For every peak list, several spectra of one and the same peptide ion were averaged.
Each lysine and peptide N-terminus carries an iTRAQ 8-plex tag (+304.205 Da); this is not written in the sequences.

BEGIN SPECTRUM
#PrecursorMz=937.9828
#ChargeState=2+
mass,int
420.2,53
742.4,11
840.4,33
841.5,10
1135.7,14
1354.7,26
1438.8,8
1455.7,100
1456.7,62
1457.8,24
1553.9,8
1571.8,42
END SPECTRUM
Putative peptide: DTGYVGSALSSNMIR - highly likely, 90%
Chemical formula: C72[13C]7H131N22[15N]O27S
Calculated mass: 1873.9511 Da
Protein's organism: Arabidopsis thaliana
Assignments: 1455.7 is y14, 420.2 is b1, 840.4 is b5, 1354.7 is y13, 841.5 is b5 iso1

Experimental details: Organism(s): Arabidopsis thaliana. Fragmentation was carried out by CID. Low-resolution MS/MS; allow 0.5 m/z on fragment masses.